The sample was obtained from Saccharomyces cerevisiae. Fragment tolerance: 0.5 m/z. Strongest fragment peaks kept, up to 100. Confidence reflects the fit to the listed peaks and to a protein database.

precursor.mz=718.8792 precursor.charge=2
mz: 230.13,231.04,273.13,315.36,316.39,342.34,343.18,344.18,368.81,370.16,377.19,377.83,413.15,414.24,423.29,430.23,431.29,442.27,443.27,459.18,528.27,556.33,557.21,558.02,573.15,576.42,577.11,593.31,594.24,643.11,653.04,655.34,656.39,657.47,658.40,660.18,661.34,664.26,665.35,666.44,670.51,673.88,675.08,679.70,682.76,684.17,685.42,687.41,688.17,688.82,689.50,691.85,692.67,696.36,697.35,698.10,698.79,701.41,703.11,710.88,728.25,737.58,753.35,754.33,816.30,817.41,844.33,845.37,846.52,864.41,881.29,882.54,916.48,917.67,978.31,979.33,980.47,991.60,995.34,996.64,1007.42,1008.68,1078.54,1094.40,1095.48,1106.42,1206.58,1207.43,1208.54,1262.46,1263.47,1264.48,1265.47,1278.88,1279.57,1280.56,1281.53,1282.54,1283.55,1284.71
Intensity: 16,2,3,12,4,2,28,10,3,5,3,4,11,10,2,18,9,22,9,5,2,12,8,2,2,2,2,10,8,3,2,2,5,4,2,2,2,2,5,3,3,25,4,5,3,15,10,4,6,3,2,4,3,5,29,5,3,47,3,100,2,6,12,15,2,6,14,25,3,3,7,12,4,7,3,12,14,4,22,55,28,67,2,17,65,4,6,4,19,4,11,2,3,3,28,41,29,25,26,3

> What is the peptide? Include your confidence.
[TMT6plex]-LVNQC[Carbamidomethyl]YPTGR - near certain, 99%

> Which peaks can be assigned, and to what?
343.18 -> b1, 377.19 -> y6 2+, 413.15 -> y4-NH3, 430.23 -> y4, 442.27 -> b2, 443.27 -> b2 iso1, 528.27 -> a3, 556.33 -> b3, 593.31 -> y5, 656.39 -> a4, 753.35 -> y6, 844.33 -> b5, 881.29 -> y7, 978.31 -> y8-NH3, 995.34 -> y8, 1007.42 -> b6, 1094.40 -> y9, 1262.46 -> b9

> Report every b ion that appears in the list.
b1, b2, b3, b5, b6 and b9.

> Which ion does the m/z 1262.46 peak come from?
m/z 1262.46 corresponds to b9, i.e. the first 9 residues (LVNQCYPTG), charge 1+.

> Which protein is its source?
Protein EFR3 (EFR3, Q03653), residues 16 to 25.

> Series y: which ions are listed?
y4, y5, y6, y7, y8 and y9.